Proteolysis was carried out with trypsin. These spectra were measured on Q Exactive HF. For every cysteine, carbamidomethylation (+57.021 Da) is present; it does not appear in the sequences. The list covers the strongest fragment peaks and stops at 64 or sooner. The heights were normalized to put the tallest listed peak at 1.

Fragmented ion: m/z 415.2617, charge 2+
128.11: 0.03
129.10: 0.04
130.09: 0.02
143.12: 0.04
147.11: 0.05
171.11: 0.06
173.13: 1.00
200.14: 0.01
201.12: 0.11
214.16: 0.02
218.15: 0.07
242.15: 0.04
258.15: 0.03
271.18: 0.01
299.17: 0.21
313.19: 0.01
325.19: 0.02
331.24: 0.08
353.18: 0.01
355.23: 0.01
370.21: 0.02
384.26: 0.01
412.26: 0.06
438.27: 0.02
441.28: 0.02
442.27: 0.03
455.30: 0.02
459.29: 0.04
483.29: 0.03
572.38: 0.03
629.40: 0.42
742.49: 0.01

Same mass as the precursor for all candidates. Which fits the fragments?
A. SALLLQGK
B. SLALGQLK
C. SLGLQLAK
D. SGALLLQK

The answer is C. Series b and y, matched ions: 2 for A, 5 for B, 9 for C and 3 for D.

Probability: 0.99
Marked peaks:
m/z 173.13: a(2)
m/z 629.40: y(6)
m/z 299.17: internal GLQ
m/z 201.12: b(2)
m/z 331.24: y(3)
m/z 218.15: y(2)
m/z 412.26: internal LGLQ
m/z 171.11: internal LG
m/z 147.11: y(1)
m/z 242.15: internal LQ
m/z 143.12: internal LG-CO
m/z 459.29: y(4)
m/z 129.10: y(1)-H2O
m/z 442.27: y(4)-NH3
m/z 258.15: b(3)
m/z 572.38: y(5)
m/z 130.09: y(1)-NH3
m/z 441.28: y(4)-H2O
m/z 214.16: internal LQ-CO
m/z 742.49: y(7)
m/z 313.19: internal QLA
m/z 200.14: y(2)-H2O
m/z 355.23: internal LQL